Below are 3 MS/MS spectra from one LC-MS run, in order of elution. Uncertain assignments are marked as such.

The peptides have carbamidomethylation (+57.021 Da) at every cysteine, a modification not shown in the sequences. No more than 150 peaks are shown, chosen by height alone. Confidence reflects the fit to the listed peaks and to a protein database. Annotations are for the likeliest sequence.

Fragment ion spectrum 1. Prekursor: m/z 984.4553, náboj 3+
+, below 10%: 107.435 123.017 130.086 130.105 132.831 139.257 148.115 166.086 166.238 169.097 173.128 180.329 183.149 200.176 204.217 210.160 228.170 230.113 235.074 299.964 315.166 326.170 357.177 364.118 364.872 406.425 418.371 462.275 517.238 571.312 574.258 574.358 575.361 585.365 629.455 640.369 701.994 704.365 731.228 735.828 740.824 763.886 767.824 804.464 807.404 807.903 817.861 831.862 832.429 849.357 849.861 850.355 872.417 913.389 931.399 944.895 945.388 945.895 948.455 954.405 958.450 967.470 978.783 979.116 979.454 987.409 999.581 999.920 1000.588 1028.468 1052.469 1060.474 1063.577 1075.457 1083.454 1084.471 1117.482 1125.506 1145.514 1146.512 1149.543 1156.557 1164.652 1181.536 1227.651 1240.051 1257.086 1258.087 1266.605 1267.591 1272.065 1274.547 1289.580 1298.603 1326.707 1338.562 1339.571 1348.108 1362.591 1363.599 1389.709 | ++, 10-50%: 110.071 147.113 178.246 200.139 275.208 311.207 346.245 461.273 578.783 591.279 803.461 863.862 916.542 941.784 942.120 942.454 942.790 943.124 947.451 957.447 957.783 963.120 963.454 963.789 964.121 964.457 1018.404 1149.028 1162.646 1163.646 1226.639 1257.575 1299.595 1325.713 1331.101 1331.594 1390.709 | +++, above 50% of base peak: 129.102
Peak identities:
- y1-H2O+, 129.102
- precursor-CH4SO+++ 13C2, 963.789
- precursor-CH4SO+++ 13C, 963.454
- precursor-CH4SO+++, 963.120
- y3+, 346.245
- precursor-CH4SO+++ 13C3, 964.121
- y10-CH4SO+, 1162.646
- y7+, 803.461
- y2+, 275.208
- y4+, 461.273
- imm(H), 110.071
- y11-CH4SO+, 1325.713
- y10+, 1226.639
- y1+, 147.113
- b16++, 1018.404
- y8+, 916.542
- y11+ 13C, 1390.709
- y10-CH4SO+ 13C, 1163.646
- y9-CH4SO+, 999.581
- precursor-NH3+++ 13C, 979.116
- y11-CH4SO+ 13C, 1326.707
- y12++, 763.886
- precursor-NH3+++ 13C2, 979.454
- y22++, 1362.591
- b2+, 228.170
- y11+, 1389.709
- a2+, 200.176
- precursor-NH3+++, 978.783
- DAK internal, 315.166
- y10+ 13C, 1227.651
- y13++ 13C, 807.903
- y10-CH4SO+ 13C2, 1164.652
- b11+ 13C, 1339.571
- y21-H2O++, 1272.065
- y7+ 13C, 804.464
- y5+, 574.358
- y1-NH3+, 130.086
- y9-CH4SO+ 13C, 1000.588
- b11+, 1338.562
- b15++, 944.895
- y17++, 1052.469
- LQD internal, 357.177
- y1-H2O+ 13C, 130.105
- y9+, 1063.577
- y4+ 13C, 462.275
- y13++, 807.404
- b2-H2O+, 210.160
- y1+ 13C, 148.115
Best hit: KVM[Dioxidation]SELQDMDESHYYM[Oxidation]ITQLDAKK
Estimated confidence: 65%
Close rivals: KVMSELQDM[Dioxidation]DESHYYM[Oxidation]ITQLDAKK (confidence 15%); something unlisted (confidence 20%)
The peaks do not settle the modification site.
Precursor neutral mass: 2950.344 Da

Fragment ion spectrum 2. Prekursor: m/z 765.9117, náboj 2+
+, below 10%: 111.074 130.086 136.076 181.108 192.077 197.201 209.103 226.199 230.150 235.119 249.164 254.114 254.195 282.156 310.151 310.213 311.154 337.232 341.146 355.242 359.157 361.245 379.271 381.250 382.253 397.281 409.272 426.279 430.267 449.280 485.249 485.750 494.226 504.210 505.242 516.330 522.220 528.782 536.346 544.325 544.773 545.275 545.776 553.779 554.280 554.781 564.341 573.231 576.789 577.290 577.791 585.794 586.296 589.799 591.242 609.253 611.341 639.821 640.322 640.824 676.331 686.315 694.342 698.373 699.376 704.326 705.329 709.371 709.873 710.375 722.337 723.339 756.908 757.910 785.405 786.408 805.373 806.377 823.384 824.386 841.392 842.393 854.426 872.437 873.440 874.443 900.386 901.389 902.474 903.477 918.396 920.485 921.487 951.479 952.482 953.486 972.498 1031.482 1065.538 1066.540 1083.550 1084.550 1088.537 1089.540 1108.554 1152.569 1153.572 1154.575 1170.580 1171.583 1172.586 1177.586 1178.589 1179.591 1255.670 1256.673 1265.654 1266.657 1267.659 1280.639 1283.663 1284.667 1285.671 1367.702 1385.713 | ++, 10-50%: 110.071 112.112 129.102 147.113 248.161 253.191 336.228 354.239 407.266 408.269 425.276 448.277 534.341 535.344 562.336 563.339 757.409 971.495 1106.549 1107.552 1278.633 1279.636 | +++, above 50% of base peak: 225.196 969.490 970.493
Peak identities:
- y9+, 969.490
- y9+ 13C, 970.493
- a2+, 225.196
- imm(H), 110.071
- b2+, 253.191
- b4-H2O+, 407.266
- b5+, 562.336
- y2+, 248.161
- b3+, 354.239
- a5+, 534.341
- b3-H2O+, 336.228
- y9+ 13C2, 971.495
- b4+, 425.276
- y1+, 147.113
- a1+, 112.112
- b5+ 13C, 563.339
- y12+ 13C, 1279.636
- y10+, 1106.549
- y1-H2O+, 129.102
- a5+ 13C, 535.344
- y12+, 1278.633
- y10+ 13C, 1107.552
- y4+, 448.277
- b4-H2O+ 13C, 408.269
- precursor-H2O++ 13C, 757.409
- a2+ 13C, 226.199
- y10++, 553.779
- TAH internal, 310.151
- y8+, 872.437
- y10++ 13C, 554.280
- y12++ 13C, 640.322
- y1-NH3+, 130.086
- b11+ 13C, 1171.583
- y9-H2O+, 951.479
- b11-H2O+ 13C, 1153.572
- b11+, 1170.580
- b11-H2O+, 1152.569
- b11-H2O++ 13C, 577.290
- y2-H2O+, 230.150
- b3+ 13C, 355.242
- AH-CO internal, 181.108
- b2+ 13C, 254.195
- AH internal, 209.103
- b11-H2O++, 576.789
- y3+, 361.245
- y9-H2O+ 13C, 952.482
- b4+ 13C, 426.279
- y12++, 639.821
- b3-H2O+ 13C, 337.232
- y10-H2O++, 544.773
- precursor-H2O++, 756.908
- y8+ 13C, 873.440
- y11+, 1177.586
- y12+ 13C2, 1280.639
- imm(Y), 136.076
- y11+ 13C, 1178.589
- y7+, 785.405
- y10-H2O++ 13C, 545.275
- y10-H2O+, 1088.537
- HP internal, 235.119
- y10+ 13C2, 1108.554
- b12+ 13C, 1284.667
- b12-H2O+ 13C, 1266.657
- y2+ 13C, 249.164
- precursor-H2O++ 13C2, 757.910
- y10-H2O+ 13C, 1089.540
- y9+ 13C3, 972.498
- y12++ 13C2, 640.824
- PSSSYS internal, 609.253
- b9+, 920.485
- b11++, 585.794
- b12-H2O+, 1265.654
- b12+, 1283.663
- b10+, 1083.550
- y4+ 13C, 449.280
- b11-H2O+ 13C2, 1154.575
- y5+, 611.341
- y10++ 13C2, 554.781
- b10+ 13C, 1084.550
- b11++ 13C, 586.296
- b11+ 13C2, 1172.586
- y6+, 698.373
- y7+ 13C, 786.408
- b11-H2O++ 13C2, 577.791
- b9-H2O+, 902.474
- y9++, 485.249
- b9+ 13C, 921.487
- b10-H2O+, 1065.538
- PSSSY internal, 522.220
- b10-H2O+ 13C, 1066.540
- y11+ 13C2, 1179.591
- b5+ 13C2, 564.341
- a4+, 397.281
- b9-H2O+ 13C, 903.477
- a12+ 13C, 1256.673
- imm(H) 13C, 111.074
- b5-H2O+, 544.325
- b12-H2O+ 13C2, 1267.659
- y9++ 13C, 485.750
- y10-H2O++ 13C2, 545.776
- a12+, 1255.670
- b12+ 13C2, 1285.671
- y9-H2O+ 13C2, 953.486
- PSSS internal, 359.157
- y8+ 13C2, 874.443
- y8-H2O+, 854.426
- TAH internal 13C, 311.154
- y6+ 13C, 699.376
- y4-H2O+, 430.267
- a5+ 13C2, 536.346
- b4-H2O+ 13C2, 409.272
Best hit: [Delta:H(2)C(2)]-LLTAHPSSSYSLTK
Estimated confidence: 65%
Close rivals: something unlisted (confidence 35%)
Precursor neutral mass: 1529.809 Da

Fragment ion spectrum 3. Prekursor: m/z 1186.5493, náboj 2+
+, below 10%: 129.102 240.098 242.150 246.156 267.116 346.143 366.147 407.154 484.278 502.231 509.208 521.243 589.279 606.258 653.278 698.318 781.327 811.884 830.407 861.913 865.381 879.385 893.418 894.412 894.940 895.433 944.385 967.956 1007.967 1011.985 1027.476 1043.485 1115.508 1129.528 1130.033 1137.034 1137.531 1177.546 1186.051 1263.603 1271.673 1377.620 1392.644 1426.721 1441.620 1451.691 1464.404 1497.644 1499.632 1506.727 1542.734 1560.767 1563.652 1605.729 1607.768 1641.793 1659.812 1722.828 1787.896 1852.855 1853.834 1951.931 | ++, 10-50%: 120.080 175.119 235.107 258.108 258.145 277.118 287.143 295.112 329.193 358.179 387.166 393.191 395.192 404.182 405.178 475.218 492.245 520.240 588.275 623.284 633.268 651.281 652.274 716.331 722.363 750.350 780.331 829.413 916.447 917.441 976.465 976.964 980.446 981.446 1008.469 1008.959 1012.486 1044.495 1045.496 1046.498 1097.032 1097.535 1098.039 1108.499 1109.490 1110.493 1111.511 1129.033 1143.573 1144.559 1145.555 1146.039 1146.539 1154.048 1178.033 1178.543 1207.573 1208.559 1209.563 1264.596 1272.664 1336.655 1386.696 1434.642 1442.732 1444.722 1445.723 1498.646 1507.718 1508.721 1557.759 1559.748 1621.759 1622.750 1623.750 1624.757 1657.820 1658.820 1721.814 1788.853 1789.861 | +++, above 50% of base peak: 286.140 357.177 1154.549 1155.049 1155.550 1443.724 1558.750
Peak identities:
- precursor-CH4SO++, 1154.549
- precursor-CH4SO++ 13C, 1155.049
- precursor-CH4SO++ 13C2, 1155.550
- b4+, 357.177
- b3+, 286.140
- y15-CH4SO+, 1558.750
- y14-CH4SO+, 1443.724
- b5+, 520.240
- y10-CH4SO+, 1045.496
- y9-CH4SO+, 916.447
- y14-CH4SO+ 13C, 1444.722
- y14+, 1507.718
- y6+, 652.274
- y15-CH4SO+ 13C, 1559.748
- y3+, 393.191
- b6+, 651.281
- y10+, 1109.490
- y11-CH4SO+ 13C, 1145.555
- y11-CH4SO+, 1144.559
- y15+, 1622.750
- y15+ 13C, 1623.750
- y16-CH4SO+ 13C, 1658.820
- y9+, 980.446
- y3-CH4SO+, 329.193
- y11+, 1208.559
- y21++, 1129.033
- y6-CH4SO+, 588.275
- precursor-NH3++ 13C, 1178.543
- y17-CH4SO+, 1788.853
- a5+, 492.245
- y8-CH4SO+, 829.413
- y1+, 175.119
- y18-CH4SO++, 976.465
- y21-CH4SO++ 13C, 1097.535
- y14+ 13C, 1508.721
- y16-CH4SO+, 1657.820
- b7+, 750.350
- y7-CH4SO+, 716.331
- y17-CH4SO+ 13C, 1789.861
- y7+, 780.331
- y18-CH4SO++ 13C, 976.964
- y10+ 13C, 1110.493
- a6+, 623.284
- y21-CH4SO++ 13C2, 1098.039
- precursor-NH3++, 1178.033
- y9+ 13C, 981.446
- a3+, 258.145
- b4+ 13C, 358.179
- y21-CH4SO++, 1097.032
- y10-CH4SO+ 13C, 1046.498
- y18++, 1008.469
- y16+, 1721.814
- y12+, 1336.655
- y14-CH4SO+ 13C2, 1445.723
- b12+ 13C, 1264.596
- y11+ 13C, 1209.563
- b3+ 13C, 287.143
- y15+ 13C2, 1624.757
- y13-CH4SO+, 1386.696
- b6-H2O+, 633.268
- y16+ 13C, 1722.828
- b12+, 1263.603
- YMVD internal, 509.208
- y21++ 13C2, 1130.033
- y7+ 13C, 781.327
- y16-CH4SO+ 13C2, 1659.812
- y8+, 893.418
- GLA internal, 242.150
- b5+ 13C, 521.243
- b5-H2O+, 502.231
- b13+, 1392.644
- y2+, 246.156
- y15++, 811.884
- MVD internal, 346.143
- AYM internal, 366.147
- y6+ 13C, 653.278
- y6-CH4SO+ 13C, 589.279
- precursor-H2O++, 1177.546
- y18-CH4SO+, 1951.931
- b8+, 865.381
- y17+, 1852.855
- y21++ 13C, 1129.528
- y15-NH3+, 1605.729
Best hit: DGLAYMVDGNKVQ[Deamidated]SLQGSDM[Oxidation]AR
Estimated confidence: 98%
Close rivals: none in contention
Precursor neutral mass: 2371.084 Da

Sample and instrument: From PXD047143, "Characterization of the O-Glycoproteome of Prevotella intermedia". Species of origin: Prevotella intermedia ATCC 25611 = DSM 20706. Cells lysed and fractionated; SDS-PAGE into 12 gel segments, in-gel trypsin digestion; Dionex UHPLC with Orbitrap Fusion Lumos, FAIMS, HCD/CID/ETD/EThcD. Experimental condition: strain: ATCC 25611. Digestion: trypsin. Spectra from Orbitrap Fusion Lumos.